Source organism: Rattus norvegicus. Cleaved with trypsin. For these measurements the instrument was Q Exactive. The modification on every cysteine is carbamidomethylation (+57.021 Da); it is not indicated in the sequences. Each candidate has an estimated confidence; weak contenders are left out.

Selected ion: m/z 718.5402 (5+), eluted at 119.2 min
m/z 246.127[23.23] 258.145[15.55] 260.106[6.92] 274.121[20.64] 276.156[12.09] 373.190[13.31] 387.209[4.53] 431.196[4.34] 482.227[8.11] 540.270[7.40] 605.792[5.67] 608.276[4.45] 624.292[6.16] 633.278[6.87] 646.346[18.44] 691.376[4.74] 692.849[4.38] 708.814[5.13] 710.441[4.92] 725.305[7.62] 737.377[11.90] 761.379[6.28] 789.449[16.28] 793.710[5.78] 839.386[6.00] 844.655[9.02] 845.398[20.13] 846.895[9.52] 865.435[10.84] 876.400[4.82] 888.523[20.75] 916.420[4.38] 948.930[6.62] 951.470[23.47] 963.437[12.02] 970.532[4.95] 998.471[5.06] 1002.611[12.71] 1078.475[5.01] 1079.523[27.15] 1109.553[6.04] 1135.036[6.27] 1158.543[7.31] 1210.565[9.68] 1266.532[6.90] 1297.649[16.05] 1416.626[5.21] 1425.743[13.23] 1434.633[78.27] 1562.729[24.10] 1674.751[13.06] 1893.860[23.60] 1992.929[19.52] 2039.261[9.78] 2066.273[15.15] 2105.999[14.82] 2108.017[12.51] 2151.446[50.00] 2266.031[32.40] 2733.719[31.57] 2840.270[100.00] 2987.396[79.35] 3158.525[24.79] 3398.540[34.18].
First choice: DVMQNHLLQMLCLVAMEKPASTDSDDVRDEK
Chance of being right: 99%
Mods: only the fixed ones | Error: -2.3 ppm | Share of listed intensity explained: 41% | Bonds covered: 19 of 30 | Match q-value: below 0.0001 | Neutral mass: 3587.665 Da
Peaks accounted for:
258.145 → y2-H2O
276.156 → y2
373.190 → internal LQM
387.209 → internal LCL
431.196 → internal VAME
482.227 → y8++
540.270 → b9++
605.792 → b10++
608.276 → y16+++
646.346 → y5
708.814 → y13-H2O++
725.305 → b6
761.379 → y6
793.710 → y21+++
876.400 → y7
951.470 → b8
963.437 → y8
1078.475 → y9
1079.523 → b9
1158.543 → y30+++
1210.565 → b10
1266.532 → y11
1416.626 → y13-H2O
1434.633 → y13
1562.729 → y14
1674.751 → y15-NH3
1893.860 → y17
1992.929 → y18
2105.999 → y19
2266.031 → y20